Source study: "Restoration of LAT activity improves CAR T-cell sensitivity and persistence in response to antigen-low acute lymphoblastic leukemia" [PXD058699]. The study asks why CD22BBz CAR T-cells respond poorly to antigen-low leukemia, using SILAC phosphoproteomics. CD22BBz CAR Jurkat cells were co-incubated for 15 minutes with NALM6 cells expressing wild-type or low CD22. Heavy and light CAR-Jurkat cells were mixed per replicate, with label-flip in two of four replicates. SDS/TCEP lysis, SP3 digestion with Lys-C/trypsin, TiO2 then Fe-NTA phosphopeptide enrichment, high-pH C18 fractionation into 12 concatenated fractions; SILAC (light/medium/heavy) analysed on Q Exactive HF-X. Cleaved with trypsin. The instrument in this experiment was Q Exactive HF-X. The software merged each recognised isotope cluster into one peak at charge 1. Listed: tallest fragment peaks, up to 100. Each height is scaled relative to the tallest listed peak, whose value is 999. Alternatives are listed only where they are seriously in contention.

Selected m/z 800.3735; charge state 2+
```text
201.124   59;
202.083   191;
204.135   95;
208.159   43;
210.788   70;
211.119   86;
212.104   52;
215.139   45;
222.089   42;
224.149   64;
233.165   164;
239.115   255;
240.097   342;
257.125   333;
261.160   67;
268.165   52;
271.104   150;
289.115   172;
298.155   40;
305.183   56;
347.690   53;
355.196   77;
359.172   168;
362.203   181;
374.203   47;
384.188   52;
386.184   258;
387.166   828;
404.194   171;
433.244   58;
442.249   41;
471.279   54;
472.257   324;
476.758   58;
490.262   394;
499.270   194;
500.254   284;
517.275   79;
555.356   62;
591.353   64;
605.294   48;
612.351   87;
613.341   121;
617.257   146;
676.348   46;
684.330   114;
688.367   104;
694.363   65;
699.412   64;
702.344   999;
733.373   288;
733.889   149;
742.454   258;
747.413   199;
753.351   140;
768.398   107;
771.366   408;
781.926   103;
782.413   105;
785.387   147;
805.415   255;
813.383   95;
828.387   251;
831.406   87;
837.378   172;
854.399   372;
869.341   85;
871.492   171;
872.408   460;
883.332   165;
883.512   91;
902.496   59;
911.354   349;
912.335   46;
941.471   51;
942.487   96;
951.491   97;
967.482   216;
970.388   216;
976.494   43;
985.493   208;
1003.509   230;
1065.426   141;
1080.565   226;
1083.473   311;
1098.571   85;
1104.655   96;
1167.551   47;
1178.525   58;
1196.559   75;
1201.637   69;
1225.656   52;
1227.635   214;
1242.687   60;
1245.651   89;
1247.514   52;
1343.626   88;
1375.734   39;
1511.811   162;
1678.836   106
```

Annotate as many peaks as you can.
204.135	y2
305.183	y3
362.203	y4
433.244	y5
490.262	y6
605.294	y7
702.344	y8
869.341	y9
970.388	y10
1083.473	y11
1196.559	y12
1343.626	y13
257.125	b2
404.194	b3
517.275	b4
472.257	y6-H2O
684.330	y8-H2O
771.366	y9-H3PO4
872.408	y10-H3PO4
985.493	y11-H3PO4
1098.571	y12-H3PO4
1245.651	y13-H3PO4
239.115	b2-H2O
240.097	b2-NH3
386.184	b3-H2O
387.166	b3-NH3
499.270	b4-H2O
500.254	b4-NH3
612.351	b5-H2O
613.341	b5-NH3
215.139	LT internal
233.165	FI-CO internal
261.160	FI internal

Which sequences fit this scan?
- QQFILTS[+79.9663]PDGAGTGK: 99%

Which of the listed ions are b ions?
b2, b3 and b4.

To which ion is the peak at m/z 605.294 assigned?
Assignment for m/z 605.294: y7, i.e. the last 7 residues (DGAGTGK), charge 1+.